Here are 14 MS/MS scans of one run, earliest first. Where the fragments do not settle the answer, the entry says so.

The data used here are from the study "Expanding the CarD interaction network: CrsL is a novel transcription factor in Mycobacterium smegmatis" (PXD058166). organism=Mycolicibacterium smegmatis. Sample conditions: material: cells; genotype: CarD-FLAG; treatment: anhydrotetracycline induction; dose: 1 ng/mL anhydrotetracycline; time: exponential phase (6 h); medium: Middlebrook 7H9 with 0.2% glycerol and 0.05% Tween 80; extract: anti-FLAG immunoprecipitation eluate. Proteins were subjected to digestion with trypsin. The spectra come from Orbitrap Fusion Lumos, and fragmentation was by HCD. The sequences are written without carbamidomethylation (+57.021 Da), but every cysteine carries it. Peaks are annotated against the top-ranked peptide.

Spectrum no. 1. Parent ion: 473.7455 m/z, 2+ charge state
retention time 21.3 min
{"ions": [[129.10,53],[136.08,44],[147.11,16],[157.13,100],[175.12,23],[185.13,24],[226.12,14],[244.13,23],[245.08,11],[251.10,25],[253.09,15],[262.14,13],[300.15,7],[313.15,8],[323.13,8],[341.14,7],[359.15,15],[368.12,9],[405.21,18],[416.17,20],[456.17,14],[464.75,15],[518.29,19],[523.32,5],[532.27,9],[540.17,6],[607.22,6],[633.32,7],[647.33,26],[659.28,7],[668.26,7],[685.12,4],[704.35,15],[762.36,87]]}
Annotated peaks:
ion	m/z
y1	175.12
y3	405.21
y4	518.29
y5	647.33
y6	762.36
b2	185.13
b3	300.15
a2	157.13
int. DE	245.08
Leading candidate: AIDEITER - 98%
Source protein: Polyketide synthase (pks, Q3L885) | Species: Mycolicibacterium smegmatis

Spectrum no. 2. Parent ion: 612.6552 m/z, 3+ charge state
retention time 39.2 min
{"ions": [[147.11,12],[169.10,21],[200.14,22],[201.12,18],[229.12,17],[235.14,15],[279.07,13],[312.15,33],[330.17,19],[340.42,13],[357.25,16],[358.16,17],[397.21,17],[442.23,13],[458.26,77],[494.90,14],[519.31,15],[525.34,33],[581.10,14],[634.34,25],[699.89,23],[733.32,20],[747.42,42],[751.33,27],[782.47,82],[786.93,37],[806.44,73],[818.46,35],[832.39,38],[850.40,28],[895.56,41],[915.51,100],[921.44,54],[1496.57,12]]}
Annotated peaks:
ion	m/z
y1	147.11
y5	519.31
y6	634.34
y7	747.42
y8	818.46
y9	915.51
y9++	458.26
b7	751.33
b8	850.40
b9	921.44
b7-H2O	733.32
b8-H2O	832.39
int. PA	169.10
int. LS	201.12
int. LD	229.12
int. PALD	397.21
Leading candidate: (ac)-TSPAHQSVAPALDLSATK - 90%
Source protein: Cobalt transporter subunit (CbtB) (MSMEG_6090, A0R573) | Species: Mycolicibacterium smegmatis

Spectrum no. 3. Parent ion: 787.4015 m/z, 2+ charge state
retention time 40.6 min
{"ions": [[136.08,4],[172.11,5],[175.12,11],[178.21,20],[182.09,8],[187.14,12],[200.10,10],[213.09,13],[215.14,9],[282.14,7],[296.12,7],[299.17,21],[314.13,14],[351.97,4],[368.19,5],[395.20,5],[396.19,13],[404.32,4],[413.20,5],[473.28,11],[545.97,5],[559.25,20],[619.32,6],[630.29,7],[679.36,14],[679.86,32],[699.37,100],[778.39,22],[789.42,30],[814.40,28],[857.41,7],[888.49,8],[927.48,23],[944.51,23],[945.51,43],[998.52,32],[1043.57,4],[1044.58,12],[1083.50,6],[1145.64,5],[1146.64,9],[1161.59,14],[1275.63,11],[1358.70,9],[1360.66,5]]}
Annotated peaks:
ion	m/z
y1	175.12
y4	473.28
y6	699.37
y7	814.40
y8	927.48
y9	998.52
y10	1161.59
y11	1275.63
b2	200.10
b3	299.17
b2-H2O	182.09
b3-NH3	282.14
b4-H2O	395.20
b4-NH3	396.19
b5-NH3	559.25
b6-NH3	630.29
b8-H2O	857.41
b10-H2O	1083.50
a2	172.11
p-H2O++	778.39
int. DP	213.09
Y immonium	136.08
Leading candidate: QAVNYAIDPEALNR - 99%
Source protein: Extracellular solute-binding protein, family protein 5, putative (MSMEG_0643, A0QQ65) | Species: Mycolicibacterium smegmatis

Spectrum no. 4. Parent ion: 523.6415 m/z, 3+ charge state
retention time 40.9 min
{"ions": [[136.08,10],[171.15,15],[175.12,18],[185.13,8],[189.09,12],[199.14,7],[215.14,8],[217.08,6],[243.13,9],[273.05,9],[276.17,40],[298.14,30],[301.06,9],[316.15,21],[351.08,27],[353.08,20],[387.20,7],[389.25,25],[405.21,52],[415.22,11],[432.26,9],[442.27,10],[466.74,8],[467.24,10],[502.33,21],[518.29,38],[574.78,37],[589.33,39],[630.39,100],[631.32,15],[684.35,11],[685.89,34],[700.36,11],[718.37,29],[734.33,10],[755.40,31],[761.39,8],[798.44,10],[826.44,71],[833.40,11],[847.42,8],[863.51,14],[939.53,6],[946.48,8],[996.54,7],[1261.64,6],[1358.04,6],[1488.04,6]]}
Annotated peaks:
ion	m/z
y1	175.12
y2	276.17
y3	389.25
y4	502.33
y6	630.39
y13++	685.89
b2	199.14
b7	755.40
b8	826.44
b9	939.53
b10	996.54
b8-NH3++	405.21
a2	171.15
a8	798.44
int. AI	185.13
int. LT	215.14
Leading candidate: VVVRDGEAIGALLTR - 99%
Source protein: Probable cell division protein WhiA (whiA, A0QWV9) | Species: Mycolicibacterium smegmatis

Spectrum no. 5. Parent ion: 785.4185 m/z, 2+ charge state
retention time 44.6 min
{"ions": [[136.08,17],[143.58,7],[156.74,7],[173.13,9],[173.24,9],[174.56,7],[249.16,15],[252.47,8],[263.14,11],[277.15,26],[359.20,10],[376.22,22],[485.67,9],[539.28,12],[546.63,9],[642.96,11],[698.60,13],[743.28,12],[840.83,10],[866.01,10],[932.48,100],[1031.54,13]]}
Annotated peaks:
ion	m/z
y10	932.48
y11	1031.54
b2	277.15
b3	376.22
b4	539.28
a2	249.16
int. VY	263.14
Y immonium	136.08
Leading candidate: YLVYVPGASSTGISR - 90%
Source protein: Ribonuclease E (rne, A0R152) | Species: Mycolicibacterium smegmatis

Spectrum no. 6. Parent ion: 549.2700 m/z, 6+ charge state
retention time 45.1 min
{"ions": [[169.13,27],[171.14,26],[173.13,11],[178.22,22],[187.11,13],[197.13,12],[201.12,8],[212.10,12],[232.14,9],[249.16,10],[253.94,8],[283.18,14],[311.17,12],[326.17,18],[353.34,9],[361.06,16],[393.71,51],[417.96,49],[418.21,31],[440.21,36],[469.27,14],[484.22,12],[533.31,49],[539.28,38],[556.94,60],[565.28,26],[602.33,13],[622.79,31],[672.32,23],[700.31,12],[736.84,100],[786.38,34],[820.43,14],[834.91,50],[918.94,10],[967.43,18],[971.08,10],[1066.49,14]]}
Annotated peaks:
ion	m/z
y6++	393.71
y10++	622.79
y11++	672.32
y12++	736.84
y13++	786.38
y14++	834.91
y14+++	556.94
b5	565.28
b9-H2O	967.43
b9-H2O++	484.22
b10-H2O	1066.49
int. VP-CO	169.13
int. TV-CO	173.13
int. VP	197.13
int. TV	201.12
int. PGG	212.10
int. VPGG	311.17
int. EVP	326.17
int. PGGVE	440.21
int. PGGVEV	539.28
Leading candidate: LHEGQTSMTVPGGVEVPVEVDDIDHFGNRR - 60% / something else - 40%

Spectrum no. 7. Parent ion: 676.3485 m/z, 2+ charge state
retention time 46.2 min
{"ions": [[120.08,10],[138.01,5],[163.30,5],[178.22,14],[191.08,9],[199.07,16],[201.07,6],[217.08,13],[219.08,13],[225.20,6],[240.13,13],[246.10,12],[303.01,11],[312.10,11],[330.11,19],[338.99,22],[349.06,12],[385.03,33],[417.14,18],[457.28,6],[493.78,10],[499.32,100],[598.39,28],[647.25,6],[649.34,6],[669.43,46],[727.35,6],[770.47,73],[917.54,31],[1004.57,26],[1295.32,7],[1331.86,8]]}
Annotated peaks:
ion	m/z
y5	499.32
y6	598.39
y7	669.43
y8	770.47
y9	917.54
y10	1004.57
b2	217.08
y10-H2O++	493.78
b2-H2O	199.07
b3-H2O	330.11
b4-H2O	417.14
int. SM-CO	191.08
int. SM-H2O	201.07
int. SM	219.08
int. PAA	240.13
F immonium	120.08
Leading candidate: ESMSFTAVPAALK - 99%
Source protein: Diacylglycerol kinase catalytic region (MSMEI_1879, I7G5B6) | Species: Mycolicibacterium smegmatis

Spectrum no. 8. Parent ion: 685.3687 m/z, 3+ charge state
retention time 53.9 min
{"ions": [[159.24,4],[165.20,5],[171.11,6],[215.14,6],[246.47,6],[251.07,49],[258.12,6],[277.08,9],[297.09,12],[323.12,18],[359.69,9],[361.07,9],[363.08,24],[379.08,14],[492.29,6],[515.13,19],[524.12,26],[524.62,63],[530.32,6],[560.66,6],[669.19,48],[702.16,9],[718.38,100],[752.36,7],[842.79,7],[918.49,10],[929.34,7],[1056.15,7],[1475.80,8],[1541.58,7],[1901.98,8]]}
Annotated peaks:
ion	m/z
y4	492.29
y6	718.38
y6++	359.69
y8	918.49
b2	171.11
Leading candidate: AVLTQPVDSPQSIPEVFAR - 60% / something else - 40%

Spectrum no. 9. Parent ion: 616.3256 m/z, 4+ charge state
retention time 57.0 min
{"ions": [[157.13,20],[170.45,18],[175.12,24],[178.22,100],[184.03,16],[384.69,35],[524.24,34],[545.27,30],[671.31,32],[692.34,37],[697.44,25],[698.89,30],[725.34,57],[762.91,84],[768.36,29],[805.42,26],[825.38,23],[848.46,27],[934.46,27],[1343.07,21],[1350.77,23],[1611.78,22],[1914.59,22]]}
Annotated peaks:
ion	m/z
y1	175.12
y4	524.24
y5	671.31
y6	768.36
y6++	384.69
y7	825.38
b13++	762.91
Leading candidate: IRDKDVVHTLFAEIGPFYADR - 90%
Source protein: Large ribosomal subunit protein bL17 (rplQ, A0QSL9) | Species: Mycolicibacterium smegmatis

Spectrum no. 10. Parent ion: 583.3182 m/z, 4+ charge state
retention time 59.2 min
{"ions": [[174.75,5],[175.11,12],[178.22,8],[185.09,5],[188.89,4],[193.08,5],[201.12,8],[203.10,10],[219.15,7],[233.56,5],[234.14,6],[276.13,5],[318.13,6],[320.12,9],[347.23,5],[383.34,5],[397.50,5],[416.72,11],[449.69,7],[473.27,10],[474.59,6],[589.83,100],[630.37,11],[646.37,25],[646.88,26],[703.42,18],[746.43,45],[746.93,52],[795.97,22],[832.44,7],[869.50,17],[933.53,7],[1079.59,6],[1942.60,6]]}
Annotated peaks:
ion	m/z
y2	234.14
y3	347.23
y11++	589.83
y12++	646.37
y14++	746.43
y15++	795.97
y16++	869.50
y18++	933.53
b2	203.10
b3	318.13
b2-H2O	185.09
a2	175.11
int. SL	201.12
int. FGA	276.13
int. DFG	320.12
y12++ 13C	646.88
y14++ 13C	746.93
Leading candidate: TTDFGAFVSLLPGRDGLVHISK - 90%
Source protein: Polyribonucleotide nucleotidyltransferase (pnp, A0QVQ5) | Species: Mycolicibacterium smegmatis

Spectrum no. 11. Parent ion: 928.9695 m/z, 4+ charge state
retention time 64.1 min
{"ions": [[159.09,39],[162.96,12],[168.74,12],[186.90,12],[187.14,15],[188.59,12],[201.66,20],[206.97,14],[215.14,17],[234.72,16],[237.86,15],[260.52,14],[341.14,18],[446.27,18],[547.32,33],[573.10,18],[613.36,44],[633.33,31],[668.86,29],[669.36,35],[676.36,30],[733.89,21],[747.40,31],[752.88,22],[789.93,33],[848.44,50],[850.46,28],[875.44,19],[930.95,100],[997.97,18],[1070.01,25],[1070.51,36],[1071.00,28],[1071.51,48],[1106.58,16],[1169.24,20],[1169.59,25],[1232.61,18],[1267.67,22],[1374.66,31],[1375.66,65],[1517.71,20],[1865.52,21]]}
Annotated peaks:
ion	m/z
y4	446.27
y5	547.32
y6	676.36
y7	747.40
y8	848.44
y13	1374.66
y31++++	875.44
b2	215.14
b5	613.36
b11++	633.33
b12++	668.86
a2	187.14
int. PGDA	341.14
W immonium	159.09
b12++ 13C	669.36
Leading candidate: LTELRPPTDLEAQLFENGWKPGDAWTAETTLGR - 90%
Source protein: DNA-directed RNA polymerase subunit beta' (rpoC, A0QS66) | Species: Mycolicibacterium smegmatis

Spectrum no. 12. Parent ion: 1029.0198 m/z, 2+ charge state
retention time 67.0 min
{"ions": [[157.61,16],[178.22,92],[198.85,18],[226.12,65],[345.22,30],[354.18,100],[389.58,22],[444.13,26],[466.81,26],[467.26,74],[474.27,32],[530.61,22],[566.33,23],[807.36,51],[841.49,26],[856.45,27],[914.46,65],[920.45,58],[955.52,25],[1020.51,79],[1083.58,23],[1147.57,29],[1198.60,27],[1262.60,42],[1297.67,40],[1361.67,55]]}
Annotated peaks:
ion	m/z
y3	345.22
y4	474.27
y7	807.36
y8	920.45
y10	1147.57
y11	1262.60
y12	1361.67
y16++	914.46
y8-CH4SO	856.45
y9-CH4SO	955.52
y10-CH4SO	1083.58
y11-CH4SO	1198.60
y12-CH4SO	1297.67
p-NH3++	1020.51
int. PQ	226.12
int. PQQ	354.18
int. PQQI	467.26
int. PQQIV	566.33
Leading candidate: QTPQQIVDQVLAM(ox)DEGLR - 90%
Source protein: UvrABC system protein A (uvrA, A0QYW4) | Species: Mycolicibacterium smegmatis

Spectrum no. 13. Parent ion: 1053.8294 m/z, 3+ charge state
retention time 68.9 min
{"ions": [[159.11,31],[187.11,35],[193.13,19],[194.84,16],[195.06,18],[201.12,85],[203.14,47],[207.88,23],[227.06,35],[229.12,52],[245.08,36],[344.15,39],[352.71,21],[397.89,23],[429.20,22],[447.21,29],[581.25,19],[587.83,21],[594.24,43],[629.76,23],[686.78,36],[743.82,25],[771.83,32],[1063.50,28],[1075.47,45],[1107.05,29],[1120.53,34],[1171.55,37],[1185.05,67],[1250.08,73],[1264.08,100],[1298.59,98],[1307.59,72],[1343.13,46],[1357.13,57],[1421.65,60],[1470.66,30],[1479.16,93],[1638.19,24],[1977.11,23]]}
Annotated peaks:
ion	m/z
y2	203.14
y4	447.21
b11++	594.24
b12++	629.76
b13++	686.78
b15++	771.83
b20++	1063.50
b21++	1120.53
b22++	1185.05
b24++	1264.08
b25++	1307.59
b26++	1357.13
b27++	1421.65
b28++	1479.16
y4-H2O	429.20
b25-H2O++	1298.59
b28-NH3++	1470.66
int. SV-CO	159.11
int. SV	187.11
int. LS	201.12
int. DE-H2O	227.06
int. DL	229.12
int. DE	245.08
int. VED	344.15
Leading candidate: DGDDEDLERAAANLGINLSRNESASVEDLA - 90%
Source protein: DNA-directed RNA polymerase subunit beta (rpoB, P60281) | Species: Mycolicibacterium smegmatis

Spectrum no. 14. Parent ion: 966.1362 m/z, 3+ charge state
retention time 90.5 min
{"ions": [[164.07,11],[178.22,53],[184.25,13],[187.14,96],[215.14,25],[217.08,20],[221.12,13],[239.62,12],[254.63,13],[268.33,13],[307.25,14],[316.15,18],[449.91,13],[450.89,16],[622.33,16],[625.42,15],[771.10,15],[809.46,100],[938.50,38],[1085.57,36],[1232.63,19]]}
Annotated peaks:
ion	m/z
y7	809.46
y8	938.50
y9	1085.57
y10	1232.63
b2	215.14
a2	187.14
int. SE	217.08
int. SEV	316.15
Leading candidate: TISEVLDM(ox)SIEEATEFFEPISSIHR - 60% / something else - 40%